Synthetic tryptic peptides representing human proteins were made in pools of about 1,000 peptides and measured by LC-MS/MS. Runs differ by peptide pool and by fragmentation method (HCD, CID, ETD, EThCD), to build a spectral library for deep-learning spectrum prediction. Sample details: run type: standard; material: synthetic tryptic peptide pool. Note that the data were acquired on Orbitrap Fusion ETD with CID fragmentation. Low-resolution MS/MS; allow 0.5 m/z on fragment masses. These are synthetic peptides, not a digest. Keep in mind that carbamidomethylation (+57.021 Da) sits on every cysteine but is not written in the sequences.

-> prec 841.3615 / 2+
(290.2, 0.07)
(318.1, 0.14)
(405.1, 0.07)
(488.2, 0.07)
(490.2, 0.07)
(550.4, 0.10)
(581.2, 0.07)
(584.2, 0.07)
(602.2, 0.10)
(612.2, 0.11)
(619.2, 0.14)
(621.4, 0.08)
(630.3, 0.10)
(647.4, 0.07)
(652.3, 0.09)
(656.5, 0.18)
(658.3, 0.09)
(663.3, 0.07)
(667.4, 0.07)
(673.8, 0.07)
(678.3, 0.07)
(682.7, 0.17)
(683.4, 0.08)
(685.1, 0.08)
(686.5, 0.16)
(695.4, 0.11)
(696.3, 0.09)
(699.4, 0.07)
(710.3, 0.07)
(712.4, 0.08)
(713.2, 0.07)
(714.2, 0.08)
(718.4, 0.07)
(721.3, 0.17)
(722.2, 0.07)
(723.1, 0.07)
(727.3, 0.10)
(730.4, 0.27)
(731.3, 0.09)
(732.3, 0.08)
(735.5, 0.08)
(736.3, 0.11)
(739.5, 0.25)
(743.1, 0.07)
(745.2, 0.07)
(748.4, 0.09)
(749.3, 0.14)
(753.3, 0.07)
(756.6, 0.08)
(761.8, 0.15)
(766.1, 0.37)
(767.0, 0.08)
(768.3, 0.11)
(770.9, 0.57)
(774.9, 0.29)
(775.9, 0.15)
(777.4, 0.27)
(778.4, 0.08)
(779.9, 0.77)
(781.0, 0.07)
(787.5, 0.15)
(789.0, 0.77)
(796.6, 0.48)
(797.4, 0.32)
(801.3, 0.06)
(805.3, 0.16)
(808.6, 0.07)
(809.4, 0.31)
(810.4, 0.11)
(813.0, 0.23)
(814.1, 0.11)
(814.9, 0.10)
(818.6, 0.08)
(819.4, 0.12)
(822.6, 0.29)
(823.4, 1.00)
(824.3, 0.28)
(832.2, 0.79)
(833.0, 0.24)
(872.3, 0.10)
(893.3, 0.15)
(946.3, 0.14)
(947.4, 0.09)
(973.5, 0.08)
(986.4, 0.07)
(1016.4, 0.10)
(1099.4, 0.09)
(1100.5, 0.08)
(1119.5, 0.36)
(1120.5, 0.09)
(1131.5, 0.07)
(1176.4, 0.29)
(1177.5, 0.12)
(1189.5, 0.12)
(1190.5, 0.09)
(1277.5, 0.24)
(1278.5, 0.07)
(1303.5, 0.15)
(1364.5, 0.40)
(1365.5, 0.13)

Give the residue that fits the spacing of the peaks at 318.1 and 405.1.
The interval measures 87.0 and matches serine (S), residue mass 87.0.

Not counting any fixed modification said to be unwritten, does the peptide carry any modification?
No, nothing to report.

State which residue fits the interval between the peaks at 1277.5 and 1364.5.
The two peaks differ by 87.0; this matches serine (S), residue mass 87.0.

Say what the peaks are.
893.3 = y9, 1119.5 = y11 +PE, 1176.4 = y12 +G, 1277.5 = y13 +T, 1364.5 = y14 +S, 318.1 = b2 +MW, 405.1 = b3 +S, 1016.4 = b9, 1131.5 = b10 +D, 1303.5 = b12 +GD, 789.0 = b15++ +SSV, 488.2 = b4-H2O, 290.2 = a2, 832.2 = prec-H2O++, 1120.5 = y11 isotope, 1177.5 = y12 isotope, 1278.5 = y13 isotope, 1365.5 = y14 isotope

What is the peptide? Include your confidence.
  MWSTGPEARDGDSSVS: very strong

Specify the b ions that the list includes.
b2, b3, b9, b10, b12 and b15.

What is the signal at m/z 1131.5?
At m/z 1131.5: b10, corresponding to the first 10 residues (MWSTGPEARD), charge 1+.

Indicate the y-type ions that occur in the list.
y9, y11, y12, y13 and y14.